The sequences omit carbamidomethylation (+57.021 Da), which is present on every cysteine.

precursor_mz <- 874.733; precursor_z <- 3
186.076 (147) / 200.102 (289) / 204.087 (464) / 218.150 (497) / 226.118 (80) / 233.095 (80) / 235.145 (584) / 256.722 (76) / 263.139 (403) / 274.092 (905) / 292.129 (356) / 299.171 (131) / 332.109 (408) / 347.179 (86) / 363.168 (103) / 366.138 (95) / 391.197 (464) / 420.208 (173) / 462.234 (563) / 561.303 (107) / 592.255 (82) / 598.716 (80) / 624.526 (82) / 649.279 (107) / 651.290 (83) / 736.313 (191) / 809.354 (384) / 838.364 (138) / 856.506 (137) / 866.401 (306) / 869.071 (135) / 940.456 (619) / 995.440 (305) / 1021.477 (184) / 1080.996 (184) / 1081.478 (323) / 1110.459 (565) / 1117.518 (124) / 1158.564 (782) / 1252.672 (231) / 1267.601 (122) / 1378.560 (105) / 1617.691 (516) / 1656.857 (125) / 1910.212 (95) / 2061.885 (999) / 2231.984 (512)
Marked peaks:
mz,ion
218.150,y2 +AK
420.208,y4 +SD
592.255,y6 +GD
649.279,y7 +G
736.313,y8 +S
1378.560,y14
1617.691,y17 +PAA
809.354,y17++
2061.885,y21
2231.984,y23 +AV
263.139,b2 +VY
391.197,b3 +Q
462.234,b4 +A
561.303,b5 +V
235.145,a2
200.102,internal-QA
292.129,internal-YQ
299.171,internal-QAV
332.109,internal-TDD
363.168,internal-YQA
Sequence: VYQAVTDDLPAAFVDGTTSGGDSDAK, carrying a sodium ion in place of a proton (+21.982 Da) at an undetermined site (prob. 40%); alternatively another sequence or form (prob. 60%)

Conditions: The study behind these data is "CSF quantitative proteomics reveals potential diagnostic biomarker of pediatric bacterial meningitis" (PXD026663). Organism: Homo sapiens. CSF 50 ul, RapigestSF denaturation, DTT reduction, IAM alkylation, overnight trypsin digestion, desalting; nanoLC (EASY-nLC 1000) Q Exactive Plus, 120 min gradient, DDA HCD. Conditions of this sample: material: cerebrospinal fluid. Digestion protease: trypsin. Charge deconvolution was applied to those fragments whose charge was readable.